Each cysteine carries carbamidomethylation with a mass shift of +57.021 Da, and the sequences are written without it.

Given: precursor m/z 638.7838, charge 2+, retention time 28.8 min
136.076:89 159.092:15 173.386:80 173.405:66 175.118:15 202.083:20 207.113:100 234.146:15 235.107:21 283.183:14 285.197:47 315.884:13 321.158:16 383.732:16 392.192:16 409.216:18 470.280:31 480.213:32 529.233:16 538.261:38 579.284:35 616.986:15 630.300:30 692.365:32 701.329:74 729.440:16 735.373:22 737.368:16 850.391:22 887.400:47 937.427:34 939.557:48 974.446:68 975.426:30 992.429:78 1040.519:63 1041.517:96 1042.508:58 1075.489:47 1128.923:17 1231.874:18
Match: SNTSWYEAYR (confidence 0.99)
Molecular formula: C57H77N15O19
Error: +0.8 ppm
Matched intensity: 31%
Backbone bonds with an ion: 7 of 9
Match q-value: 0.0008
Precursor neutral mass: 1275.553 Da
Assignments: 136.08 = Imm-Y | 159.09 = Imm-W | 175.12 = y(1) | 202.08 = b(2) | 321.16 = y(2)-17 | 392.19 = y(3)-17 | 409.22 = y(3) | 529.23 = y(8)-18^2 | 538.26 = y(4) | 701.33 = y(5) | 887.40 = y(6) | 974.45 = y(7) | 1075.49 = y(8)

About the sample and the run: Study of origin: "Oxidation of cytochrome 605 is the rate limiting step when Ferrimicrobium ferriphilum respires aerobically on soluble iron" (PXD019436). Taxonomy: Ferrimicrobium acidiphilum DSM 19497. Sample conditions: run type: fraction series; strain: DSM 19497; material: cells; fraction: basic reverse phase fraction 08. The sample was digested using trypsin. Precursors were fragmented using HCD; instrument: Orbitrap Fusion.